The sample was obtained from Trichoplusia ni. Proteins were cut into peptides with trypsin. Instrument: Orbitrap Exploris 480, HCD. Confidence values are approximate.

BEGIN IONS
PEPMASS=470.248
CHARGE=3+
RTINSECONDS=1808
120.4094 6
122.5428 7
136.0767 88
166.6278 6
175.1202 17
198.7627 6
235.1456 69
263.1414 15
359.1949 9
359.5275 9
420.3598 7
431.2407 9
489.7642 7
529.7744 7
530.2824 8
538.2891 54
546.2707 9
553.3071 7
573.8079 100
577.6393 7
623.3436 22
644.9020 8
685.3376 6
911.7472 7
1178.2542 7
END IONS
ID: YVAPYLRDGGAAR
Probability: 99%
Monoisotopic mass: 1407.7259 Da
Explained intensity: 85%
Cleavages seen: 6 of 12
Neutral mass: 1407.722 Da
Order not shown by the fragments: P4-R7, G9-A12
Peak assignments: 136.08 = immonium Y | 175.12 = y1 | 235.15 = a2 | 263.14 = b2 | 359.19 = y10(3+) | 359.53 = y10(3+) M+1 | 431.24 = y5 | 489.76 = b8(2+) | 529.77 = y10-17(2+) | 538.29 = y10(2+) | 546.27 = y6 | 573.81 = y11(2+) | 623.34 = y12(2+) | 685.34 = y7-17